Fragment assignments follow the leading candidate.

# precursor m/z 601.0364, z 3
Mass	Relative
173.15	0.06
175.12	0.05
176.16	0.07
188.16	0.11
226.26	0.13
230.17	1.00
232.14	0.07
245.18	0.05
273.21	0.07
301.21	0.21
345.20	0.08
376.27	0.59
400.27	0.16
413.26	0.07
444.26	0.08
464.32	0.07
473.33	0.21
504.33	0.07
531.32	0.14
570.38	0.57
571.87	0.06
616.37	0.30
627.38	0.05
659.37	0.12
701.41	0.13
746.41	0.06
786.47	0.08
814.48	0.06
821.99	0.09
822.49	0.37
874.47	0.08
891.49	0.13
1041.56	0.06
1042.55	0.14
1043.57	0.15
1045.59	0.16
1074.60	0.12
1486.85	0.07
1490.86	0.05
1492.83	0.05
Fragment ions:
| m/z | ion |
|---|---|
| 376.27 | y1 +K(tmt) |
| 473.33 | y2 +P |
| 570.38 | y3 +P |
| 464.32 | y4++ +K(tmt) |
| 571.87 | y6++ +SQ |
| 701.41 | y8++ +MQ |
| 301.21 | b1 +(tmt)-A |
| 400.27 | b2 +V |
| 531.32 | b3 +M |
| 659.37 | b4 +Q |
| 746.41 | b5 +S |
| 874.47 | b6 +Q |
| 616.37 | b7++ +K(tmt) |
| 627.38 | y7-NH3++ |
| 273.21 | a1 |
| 230.17 | tag ion |
Peptide matches:
1) (tmt)-AVMQSQK(tmt)PPK(tmt) | confident, 99%
Modified residues: a TMT 6/10/11-plex tag on the N-terminus, a TMT 6/10/11-plex tag on K7 and a TMT 6/10/11-plex tag on K10
Molecular formula: C72[13C]12H144N17[15N]3O20S
Theoretical neutral mass: 1800.0900 Da
Matched intensity: 61%
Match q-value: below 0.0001
Source protein: Structural maintenance of chromosomes protein 6 (SMC6, Q96SB8)
Organism: Homo sapiens

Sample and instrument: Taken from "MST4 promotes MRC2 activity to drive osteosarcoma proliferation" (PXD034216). Biological source: Homo sapiens. Sample conditions: strain: SaOS-2; material: osteosarcoma cells; tmt mix: MST4 overexpression and empty vector control, three replicates each. enzyme=trypsin. MS/MS on Orbitrap Fusion, fragmentation by HCD.